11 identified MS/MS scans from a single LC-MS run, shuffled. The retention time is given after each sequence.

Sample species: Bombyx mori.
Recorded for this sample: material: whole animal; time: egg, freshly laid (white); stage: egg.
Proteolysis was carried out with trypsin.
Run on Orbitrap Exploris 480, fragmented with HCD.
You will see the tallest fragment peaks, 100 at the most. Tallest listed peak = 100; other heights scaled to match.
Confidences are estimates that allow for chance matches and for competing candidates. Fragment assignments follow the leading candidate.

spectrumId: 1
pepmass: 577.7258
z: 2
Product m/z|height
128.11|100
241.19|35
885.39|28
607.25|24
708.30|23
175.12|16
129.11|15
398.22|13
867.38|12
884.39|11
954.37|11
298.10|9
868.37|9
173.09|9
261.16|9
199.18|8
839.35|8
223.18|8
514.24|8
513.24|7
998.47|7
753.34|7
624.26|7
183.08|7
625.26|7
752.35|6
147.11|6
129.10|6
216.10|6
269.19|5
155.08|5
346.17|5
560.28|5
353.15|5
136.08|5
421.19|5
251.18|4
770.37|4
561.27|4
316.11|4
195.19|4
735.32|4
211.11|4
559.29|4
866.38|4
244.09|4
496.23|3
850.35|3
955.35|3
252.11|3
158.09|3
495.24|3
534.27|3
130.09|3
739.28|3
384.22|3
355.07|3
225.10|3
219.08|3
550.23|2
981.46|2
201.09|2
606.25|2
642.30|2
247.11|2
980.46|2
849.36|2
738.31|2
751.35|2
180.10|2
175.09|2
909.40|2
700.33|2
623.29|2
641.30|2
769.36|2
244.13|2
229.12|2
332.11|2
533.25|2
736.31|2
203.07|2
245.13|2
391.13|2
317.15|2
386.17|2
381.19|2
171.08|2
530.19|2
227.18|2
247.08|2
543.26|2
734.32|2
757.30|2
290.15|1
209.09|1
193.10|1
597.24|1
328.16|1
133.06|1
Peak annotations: 175.12 = y1+ +R; 290.15 = y2+ +D; 421.19 = y3+ +M; 550.23 = y4+ +E; 607.25 = y5+ +G; 708.30 = y6+ +T; 839.35 = y7+ +M; 954.37 = y8+ +D; 201.09 = b2+ +EA; 316.11 = b3+ +D; 158.09 = y1-NH3+; 183.08 = b2-H2O+; 298.10 = b3-H2O+; 530.19 = b5-H2O+; 173.09 = a2+; 129.11 = imm R
Proposed peptide: EADMTGEMDR
Estimated confidence: almost certain
Other contenders: none
RT: 37.9 min

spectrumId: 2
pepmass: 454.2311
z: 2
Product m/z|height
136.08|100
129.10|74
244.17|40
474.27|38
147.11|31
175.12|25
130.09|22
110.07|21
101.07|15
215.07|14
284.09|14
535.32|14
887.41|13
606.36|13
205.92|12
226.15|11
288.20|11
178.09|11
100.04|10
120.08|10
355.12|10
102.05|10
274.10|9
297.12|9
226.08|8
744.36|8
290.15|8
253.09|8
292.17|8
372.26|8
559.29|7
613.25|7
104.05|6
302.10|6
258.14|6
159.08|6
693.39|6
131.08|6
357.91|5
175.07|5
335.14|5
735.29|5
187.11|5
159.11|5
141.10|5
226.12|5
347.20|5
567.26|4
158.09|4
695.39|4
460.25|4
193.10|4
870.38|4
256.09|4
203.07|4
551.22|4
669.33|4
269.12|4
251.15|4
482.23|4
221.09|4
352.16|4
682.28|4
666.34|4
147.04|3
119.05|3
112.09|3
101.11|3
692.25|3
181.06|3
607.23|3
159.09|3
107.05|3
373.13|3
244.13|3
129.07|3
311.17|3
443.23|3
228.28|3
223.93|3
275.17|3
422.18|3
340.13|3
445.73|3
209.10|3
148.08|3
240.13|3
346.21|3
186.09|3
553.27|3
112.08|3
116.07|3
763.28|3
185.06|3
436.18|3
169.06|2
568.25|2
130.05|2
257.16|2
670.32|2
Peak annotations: 147.11 = y1+ +K; 244.17 = y2+ +P; 372.26 = y3+ +K; 535.32 = y4+ +Y; 606.36 = y5+ +A; 693.39 = y6+ +S; 347.20 = y6++; 100.04 = b1+ +(ac)-G; 215.07 = b2+ +D; 302.10 = b3+ +S; 373.13 = b4+ +A; 129.10 = y1-H2O+; 130.09 = y1-NH3+; 226.15 = y2-H2O+; 284.09 = b3-H2O+; 355.12 = b4-H2O+; 274.10 = a3+; 460.25 = internal AYKP; 101.11 = imm K; 136.08 = imm Y
Proposed peptide: (ac)-GDSAYKPK
Estimated confidence: almost certain
Other contenders: none
RT: 26.2 min

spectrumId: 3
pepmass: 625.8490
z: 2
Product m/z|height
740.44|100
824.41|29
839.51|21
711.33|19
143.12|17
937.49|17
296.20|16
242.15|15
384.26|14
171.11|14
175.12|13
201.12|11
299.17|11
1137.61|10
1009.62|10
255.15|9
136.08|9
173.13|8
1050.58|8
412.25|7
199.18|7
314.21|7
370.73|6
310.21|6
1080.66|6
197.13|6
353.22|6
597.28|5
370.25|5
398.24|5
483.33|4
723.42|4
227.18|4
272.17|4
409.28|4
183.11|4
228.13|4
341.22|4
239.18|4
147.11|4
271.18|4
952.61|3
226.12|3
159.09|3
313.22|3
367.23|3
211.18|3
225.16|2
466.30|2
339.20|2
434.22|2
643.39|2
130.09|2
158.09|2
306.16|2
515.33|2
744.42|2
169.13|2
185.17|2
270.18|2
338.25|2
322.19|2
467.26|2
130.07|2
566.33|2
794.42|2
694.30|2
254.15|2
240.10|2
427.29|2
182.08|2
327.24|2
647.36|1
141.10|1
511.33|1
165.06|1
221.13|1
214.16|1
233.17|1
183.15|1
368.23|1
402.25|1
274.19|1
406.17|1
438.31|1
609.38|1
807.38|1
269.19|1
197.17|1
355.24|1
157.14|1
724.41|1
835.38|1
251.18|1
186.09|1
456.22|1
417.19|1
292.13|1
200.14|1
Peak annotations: 175.12 = y1+ +R; 306.16 = y2+ +M; 434.22 = y3+ +Q; 597.28 = y4+ +Y; 711.33 = y5+ +N; 824.41 = y6+ +L; 937.49 = y7+ +L; 1050.58 = y8+ +L; 1137.61 = y9+ +S; 201.12 = b2+ +IS; 314.21 = b3+ +L; 427.29 = b4+ +L; 158.09 = y1-NH3+; 417.19 = y3-NH3+; 694.30 = y5-NH3+; 807.38 = y6-NH3+; 183.11 = b2-H2O+; 296.20 = b3-H2O+; 409.28 = b4-H2O+; 173.13 = a2+; 341.22 = internal LLN; 406.17 = internal NYQ; 136.08 = imm Y
Proposed peptide: ISLLLNYQMR
Estimated confidence: almost certain
Other contenders: none
Likely also present: GLAGLVPQLQVR (2+), giving 171.11 = b2+; 242.15 = b3+; 274.19 = y2+; 299.17 = b4+; 402.25 = y3+; 412.25 = b5+; 511.33 = b6+; 515.33 = y4+; 643.39 = y5+; 740.44 = y6+; 839.51 = y7+; 1009.62 = y9+; 1080.66 = y10+
RT: 98.2 min

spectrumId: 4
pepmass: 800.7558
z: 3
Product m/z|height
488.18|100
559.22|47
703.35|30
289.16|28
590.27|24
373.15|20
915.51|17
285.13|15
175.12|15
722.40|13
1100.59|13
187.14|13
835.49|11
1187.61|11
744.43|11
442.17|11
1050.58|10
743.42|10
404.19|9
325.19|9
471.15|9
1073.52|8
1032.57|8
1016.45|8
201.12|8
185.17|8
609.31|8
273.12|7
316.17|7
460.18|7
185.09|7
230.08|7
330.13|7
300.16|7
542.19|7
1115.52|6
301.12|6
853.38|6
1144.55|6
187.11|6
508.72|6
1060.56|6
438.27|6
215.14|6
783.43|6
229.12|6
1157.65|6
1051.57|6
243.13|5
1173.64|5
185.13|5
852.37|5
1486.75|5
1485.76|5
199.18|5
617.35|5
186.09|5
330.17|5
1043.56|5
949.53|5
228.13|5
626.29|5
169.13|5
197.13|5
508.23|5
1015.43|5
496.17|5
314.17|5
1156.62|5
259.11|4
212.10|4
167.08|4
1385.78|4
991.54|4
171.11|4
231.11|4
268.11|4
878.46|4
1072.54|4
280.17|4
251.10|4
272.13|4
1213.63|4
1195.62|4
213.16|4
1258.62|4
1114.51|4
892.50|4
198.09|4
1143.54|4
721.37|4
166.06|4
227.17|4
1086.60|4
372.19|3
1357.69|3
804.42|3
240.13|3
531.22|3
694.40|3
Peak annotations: 175.12 = y1+ +R; 289.16 = y2+ +N; 404.19 = y3+ +D; 590.27 = y4+ +W; 703.35 = y5+ +L; 915.51 = y7+ +IV; 1043.56 = y8+ +Q; 1100.59 = y9+ +G; 1187.61 = y10+ +S; 285.13 = b2+ +FH; 609.31 = b5+ +PNL; 722.40 = b6+ +I; 835.49 = b7+ +L; 892.50 = b8+ +G; 949.53 = b9+ +G; 1050.58 = b10+ +T; 1213.63 = b11+ +Y; 1357.69 = b13+ +SG; 1485.76 = b14+ +Q; 272.13 = y2-NH3+; 1032.57 = b10-H2O+; 1195.62 = b11-H2O+; 228.13 = internal LGG; 273.12 = internal SGQ; 325.19 = internal PNL; 438.27 = internal PNLI; 1486.75 = b14+ 13C
Proposed peptide: FHPNLILGGTYSGQIVLWDNR
Estimated confidence: almost certain
Other contenders: none
RT: 107.7 min

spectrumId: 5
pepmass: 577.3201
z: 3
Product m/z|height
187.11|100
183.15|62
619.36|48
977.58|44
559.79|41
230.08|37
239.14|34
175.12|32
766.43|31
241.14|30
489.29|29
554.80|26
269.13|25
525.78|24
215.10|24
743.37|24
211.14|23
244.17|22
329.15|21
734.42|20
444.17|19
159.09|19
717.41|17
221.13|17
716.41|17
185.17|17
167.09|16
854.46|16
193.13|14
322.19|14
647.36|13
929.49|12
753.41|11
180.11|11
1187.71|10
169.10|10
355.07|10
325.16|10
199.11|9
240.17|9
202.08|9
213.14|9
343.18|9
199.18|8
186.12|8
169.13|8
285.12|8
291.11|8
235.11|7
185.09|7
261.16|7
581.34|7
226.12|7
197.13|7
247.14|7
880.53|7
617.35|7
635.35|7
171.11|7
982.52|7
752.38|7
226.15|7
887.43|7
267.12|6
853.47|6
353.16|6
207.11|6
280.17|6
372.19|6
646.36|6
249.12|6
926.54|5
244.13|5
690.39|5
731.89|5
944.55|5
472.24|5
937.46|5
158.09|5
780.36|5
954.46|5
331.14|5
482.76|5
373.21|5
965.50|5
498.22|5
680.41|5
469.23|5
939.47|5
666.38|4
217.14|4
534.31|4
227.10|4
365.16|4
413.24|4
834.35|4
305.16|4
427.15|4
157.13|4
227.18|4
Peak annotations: 244.17 = y2+ +PK; 581.34 = y5+ +HTV; 680.41 = y6+ +V; 880.53 = y8+ +SL; 977.58 = y9+ +P; 489.29 = y9++; 1187.71 = y11+ +PI; 215.10 = b2+ +DV; 329.15 = b3+ +N; 444.17 = b4+ +D; 937.46 = b9+; 226.15 = y2-H2O+; 427.15 = b4-NH3+; 187.11 = a2+; 635.35 = internal PSLVHT
Proposed peptide: DVNDVPIPSLVHTVPK
Estimated confidence: almost certain
Other contenders: none
RT: 92.6 min

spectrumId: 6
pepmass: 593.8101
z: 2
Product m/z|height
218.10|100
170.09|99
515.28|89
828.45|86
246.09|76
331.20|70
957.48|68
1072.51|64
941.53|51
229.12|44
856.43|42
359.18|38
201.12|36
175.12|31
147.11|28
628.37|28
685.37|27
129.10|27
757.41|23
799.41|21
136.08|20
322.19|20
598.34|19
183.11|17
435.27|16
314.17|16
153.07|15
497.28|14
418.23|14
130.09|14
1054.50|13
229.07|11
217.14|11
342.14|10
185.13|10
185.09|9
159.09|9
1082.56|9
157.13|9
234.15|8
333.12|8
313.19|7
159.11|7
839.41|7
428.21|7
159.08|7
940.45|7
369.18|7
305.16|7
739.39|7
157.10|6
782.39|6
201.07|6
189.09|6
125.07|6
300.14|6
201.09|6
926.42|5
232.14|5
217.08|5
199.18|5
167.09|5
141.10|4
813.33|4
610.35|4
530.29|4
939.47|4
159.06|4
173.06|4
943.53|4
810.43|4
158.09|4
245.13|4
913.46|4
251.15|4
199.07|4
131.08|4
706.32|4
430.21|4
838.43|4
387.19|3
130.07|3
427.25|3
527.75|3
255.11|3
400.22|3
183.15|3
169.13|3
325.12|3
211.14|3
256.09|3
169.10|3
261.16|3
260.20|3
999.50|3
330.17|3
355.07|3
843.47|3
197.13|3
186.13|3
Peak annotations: 147.11 = y1+ +K; 234.15 = y2+ +S; 331.20 = y3+ +P; 418.23 = y4+ +S; 515.28 = y5+ +P; 628.37 = y6+ +L; 757.41 = y7+ +E; 828.45 = y8+ +A; 941.53 = y9+ +I; 246.09 = b2+ +NM; 359.18 = b3+ +I; 430.21 = b4+ +A; 856.43 = b8+; 129.10 = y1-H2O+; 130.09 = y1-NH3+; 313.19 = y3-H2O+; 314.17 = y3-NH3+; 400.22 = y4-H2O+; 497.28 = y5-H2O+; 610.35 = y6-H2O+; 739.39 = y7-H2O+; 229.07 = b2-NH3+; 218.10 = a2+; 157.10 = internal PS-CO; 157.13 = internal IA-CO; 183.15 = internal LP-CO; 185.09 = internal PS; 185.13 = internal IA; 201.09 = internal AE; 211.14 = internal LP; 217.14 = internal MI-CO; 245.13 = internal MI; 369.18 = internal PSPS; 427.25 = internal IAEL
Proposed peptide: NMIAELPSPSK
Estimated confidence: almost certain
Other contenders: none
RT: 73.5 min

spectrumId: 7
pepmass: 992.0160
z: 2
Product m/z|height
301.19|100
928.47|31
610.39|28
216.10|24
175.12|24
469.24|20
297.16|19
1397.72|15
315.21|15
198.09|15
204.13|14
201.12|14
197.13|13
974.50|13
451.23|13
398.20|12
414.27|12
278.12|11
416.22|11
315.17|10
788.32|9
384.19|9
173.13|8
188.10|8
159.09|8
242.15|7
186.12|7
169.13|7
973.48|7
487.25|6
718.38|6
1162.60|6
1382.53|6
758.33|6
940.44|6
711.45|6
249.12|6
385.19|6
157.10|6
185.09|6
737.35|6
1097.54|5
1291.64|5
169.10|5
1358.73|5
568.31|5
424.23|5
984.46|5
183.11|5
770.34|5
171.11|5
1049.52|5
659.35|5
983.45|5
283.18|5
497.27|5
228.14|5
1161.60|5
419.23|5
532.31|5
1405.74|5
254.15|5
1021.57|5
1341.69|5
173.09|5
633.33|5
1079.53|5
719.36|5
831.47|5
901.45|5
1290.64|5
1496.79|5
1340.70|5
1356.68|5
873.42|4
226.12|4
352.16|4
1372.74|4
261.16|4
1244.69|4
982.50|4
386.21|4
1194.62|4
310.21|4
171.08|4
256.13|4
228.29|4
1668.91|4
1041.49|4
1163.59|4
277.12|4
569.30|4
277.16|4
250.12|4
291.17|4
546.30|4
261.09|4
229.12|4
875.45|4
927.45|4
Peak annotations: 204.13 = y2+ +GK; 301.19 = y3+ +P; 414.27 = y4+ +I; 610.39 = y6+ +PV; 711.45 = y7+ +T; 1021.57 = y9+ +YF; 1340.70 = y12+ +GDF; 1397.72 = y13+ +G; 1496.79 = y14+ +V; 216.10 = b2+ +NT; 315.17 = b3+ +V; 416.22 = b4+ +T; 487.25 = b5+ +A; 186.12 = y2-H2O+; 283.18 = y3-H2O+; 633.33 = y11-H2O++; 198.09 = b2-H2O+; 297.16 = b3-H2O+; 398.20 = b4-H2O+; 469.24 = b5-H2O+; 568.31 = b6-H2O+; 569.30 = b6-NH3+; 188.10 = a2+; 228.14 = internal AVG; 310.21 = internal PVI; 1341.69 = y12+ 13C
Proposed peptide: NTVTAVGGDFYFTPVIPGK
Estimated confidence: almost certain
Other contenders: none
RT: 107.4 min

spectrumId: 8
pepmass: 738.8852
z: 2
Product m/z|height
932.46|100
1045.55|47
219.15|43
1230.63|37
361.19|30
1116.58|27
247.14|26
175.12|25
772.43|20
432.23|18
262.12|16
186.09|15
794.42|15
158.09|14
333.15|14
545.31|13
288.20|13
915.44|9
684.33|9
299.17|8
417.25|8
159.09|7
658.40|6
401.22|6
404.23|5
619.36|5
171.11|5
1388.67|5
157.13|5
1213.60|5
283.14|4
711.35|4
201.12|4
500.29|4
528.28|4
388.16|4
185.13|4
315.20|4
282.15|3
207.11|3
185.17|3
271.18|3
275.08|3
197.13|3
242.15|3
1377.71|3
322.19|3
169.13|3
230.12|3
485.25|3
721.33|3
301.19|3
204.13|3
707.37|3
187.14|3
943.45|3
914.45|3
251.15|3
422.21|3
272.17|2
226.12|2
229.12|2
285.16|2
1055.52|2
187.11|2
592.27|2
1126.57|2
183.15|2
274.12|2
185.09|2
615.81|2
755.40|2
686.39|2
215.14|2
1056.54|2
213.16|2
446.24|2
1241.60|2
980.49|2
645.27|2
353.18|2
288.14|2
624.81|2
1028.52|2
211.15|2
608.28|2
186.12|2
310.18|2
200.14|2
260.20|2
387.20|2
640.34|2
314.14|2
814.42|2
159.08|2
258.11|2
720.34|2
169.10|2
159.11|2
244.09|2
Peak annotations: 175.12 = y1+ +R; 288.20 = y2+ +L; 417.25 = y3+ +E; 658.40 = y5+ +LQ; 772.43 = y6+ +N; 1045.55 = y8+ +IC(cam); 1116.58 = y9+ +A; 1230.63 = y10+ +N; 1377.71 = y11+ +F; 247.14 = b2+ +VF; 361.19 = b3+ +N; 432.23 = b4+ +A; 545.31 = b5+ +I; 932.46 = b8+ +C(cam)NL; 158.09 = y1-NH3+; 271.18 = y2-NH3+; 755.40 = y6-NH3+; 1028.52 = y8-NH3+; 1213.60 = y10-NH3+; 528.28 = b5-NH3+; 914.45 = b8-H2O+; 915.44 = b8-NH3+; 219.15 = a2+; 157.13 = internal AI-CO; 185.13 = internal AI; 186.09 = internal NA; 230.12 = internal QE-CO; 242.15 = internal LQ; 258.11 = internal QE; 262.12 = internal FN; 274.12 = internal IC(cam); 275.08 = internal C(cam)N; 299.17 = internal NAI; 333.15 = internal FNA; 388.16 = internal IC(cam)N; 446.24 = internal FNAI
Proposed peptide: VFNAIC(cam)NLQELR
Estimated confidence: almost certain
Other contenders: none
RT: 93.6 min

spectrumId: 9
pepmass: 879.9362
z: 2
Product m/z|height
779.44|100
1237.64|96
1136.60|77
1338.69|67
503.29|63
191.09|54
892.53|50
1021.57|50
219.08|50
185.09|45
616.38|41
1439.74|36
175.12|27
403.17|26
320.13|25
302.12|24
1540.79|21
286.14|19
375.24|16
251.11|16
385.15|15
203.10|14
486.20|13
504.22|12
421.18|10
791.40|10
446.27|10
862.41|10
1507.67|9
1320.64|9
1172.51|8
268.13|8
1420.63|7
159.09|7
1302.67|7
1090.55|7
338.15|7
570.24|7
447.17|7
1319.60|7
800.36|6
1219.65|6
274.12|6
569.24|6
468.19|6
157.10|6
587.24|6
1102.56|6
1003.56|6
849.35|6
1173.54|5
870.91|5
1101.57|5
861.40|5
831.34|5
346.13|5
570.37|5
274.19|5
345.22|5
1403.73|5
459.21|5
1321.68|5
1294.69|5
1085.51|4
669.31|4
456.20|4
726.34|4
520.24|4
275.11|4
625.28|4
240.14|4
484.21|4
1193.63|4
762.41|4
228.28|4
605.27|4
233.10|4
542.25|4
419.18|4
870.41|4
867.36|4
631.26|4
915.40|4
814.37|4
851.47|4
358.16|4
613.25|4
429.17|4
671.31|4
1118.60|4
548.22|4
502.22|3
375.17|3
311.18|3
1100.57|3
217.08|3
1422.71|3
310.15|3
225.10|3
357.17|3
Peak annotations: 175.12 = y1+ +R; 274.19 = y2+ +V; 375.24 = y3+ +T; 446.27 = y4+ +A; 503.29 = y5+ +G; 616.38 = y6+ +L; 779.44 = y7+ +Y; 892.53 = y8+ +I; 1021.57 = y9+ +E; 1136.60 = y10+ +D; 1237.64 = y11+ +T; 1338.69 = y12+ +T; 1439.74 = y13+ +T; 1540.79 = y14+ +T; 219.08 = b2+ +SM; 320.13 = b3+ +T; 421.18 = b4+ +T; 762.41 = y7-NH3+; 1003.56 = y9-H2O+; 1321.68 = y12-NH3+; 1422.71 = y13-NH3+; 302.12 = b3-H2O+; 403.17 = b4-H2O+; 504.22 = b5-H2O+; 191.09 = a2+; 185.09 = internal TT-H2O; 203.10 = internal TT; 217.08 = internal TD; 233.10 = internal MT; 346.13 = internal TDE; 419.18 = internal TTTD; 447.17 = internal TTDE; 459.21 = internal TDEI
Proposed peptide: SMTTTTDEIYLGATVR
Estimated confidence: almost certain
Other contenders: none
RT: 84.6 min

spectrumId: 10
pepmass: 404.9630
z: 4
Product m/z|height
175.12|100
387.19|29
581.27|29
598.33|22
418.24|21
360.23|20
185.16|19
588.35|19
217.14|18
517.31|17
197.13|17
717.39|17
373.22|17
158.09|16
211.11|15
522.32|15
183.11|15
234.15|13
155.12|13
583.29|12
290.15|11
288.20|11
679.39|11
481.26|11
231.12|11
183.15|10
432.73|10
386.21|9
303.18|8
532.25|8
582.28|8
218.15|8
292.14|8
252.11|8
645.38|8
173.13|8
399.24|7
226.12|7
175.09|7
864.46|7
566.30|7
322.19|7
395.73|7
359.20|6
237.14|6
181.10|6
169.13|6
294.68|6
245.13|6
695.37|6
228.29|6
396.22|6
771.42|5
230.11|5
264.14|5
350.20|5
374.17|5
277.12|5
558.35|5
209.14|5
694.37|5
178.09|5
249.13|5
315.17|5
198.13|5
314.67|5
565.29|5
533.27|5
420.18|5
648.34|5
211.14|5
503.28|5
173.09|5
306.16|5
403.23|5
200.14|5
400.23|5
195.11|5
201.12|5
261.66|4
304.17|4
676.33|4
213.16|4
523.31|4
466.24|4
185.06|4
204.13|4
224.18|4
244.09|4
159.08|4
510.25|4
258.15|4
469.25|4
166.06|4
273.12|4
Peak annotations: 175.12 = y1+ +R; 290.15 = y2+ +D; 418.24 = y3+ +K; 517.31 = y4+ +V; 588.35 = y5+ +A; 294.68 = y5++; 717.39 = y6+ +E; 359.20 = y6++; 864.46 = y7+ +F; 432.73 = y7++; 481.26 = y8++ +P; 264.14 = b4++; 158.09 = y1-NH3+; 273.12 = y2-NH3+; 400.23 = y3-H2O+; 350.20 = y6-H2O++; 510.25 = b4-NH3+
Proposed peptide: FKHNEPFEAVKDR
Estimated confidence: highly likely
Other contenders: none
RT: 38.0 min

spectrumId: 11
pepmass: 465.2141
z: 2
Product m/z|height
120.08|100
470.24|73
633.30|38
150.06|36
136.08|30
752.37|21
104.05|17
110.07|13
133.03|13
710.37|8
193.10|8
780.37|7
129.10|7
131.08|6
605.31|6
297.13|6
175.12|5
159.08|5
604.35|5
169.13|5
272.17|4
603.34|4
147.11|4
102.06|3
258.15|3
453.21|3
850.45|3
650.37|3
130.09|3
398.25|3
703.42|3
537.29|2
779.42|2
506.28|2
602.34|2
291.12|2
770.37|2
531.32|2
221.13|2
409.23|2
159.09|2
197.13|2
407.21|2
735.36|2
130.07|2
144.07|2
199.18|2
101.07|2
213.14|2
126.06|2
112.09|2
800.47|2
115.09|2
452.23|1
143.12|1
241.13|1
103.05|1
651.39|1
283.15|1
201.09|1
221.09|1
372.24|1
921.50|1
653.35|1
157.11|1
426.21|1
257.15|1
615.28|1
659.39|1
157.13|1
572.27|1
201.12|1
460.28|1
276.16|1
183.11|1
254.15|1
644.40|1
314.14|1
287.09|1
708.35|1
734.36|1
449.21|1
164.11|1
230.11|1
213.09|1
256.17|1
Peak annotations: 150.06 = y1+ +M; 297.13 = y2+ +F; 258.15 = b2+ +RT; 470.24 = b4+ +PD; 633.30 = b5+ +Y; 780.37 = b6+ +F; 241.13 = b2-NH3+; 452.23 = b4-H2O+; 453.21 = b4-NH3+; 615.28 = b5-H2O+; 605.31 = a5+; 752.37 = a6+; 213.09 = internal PD; 314.14 = internal TPD; 104.05 = imm M; 112.09 = imm R-NH3; 120.08 = imm F; 136.08 = imm Y
Proposed peptide: RTPDYFM
Estimated confidence: highly likely
Other contenders: none
Likely also present: SAILSAAELQHPR (3+), giving 159.08 = b2+; 175.12 = y1+; 272.17 = y2+; 409.23 = y3+; 537.29 = y4+; 650.37 = y5+; 779.42 = y6+; 850.45 = y7+
RT: 68.1 min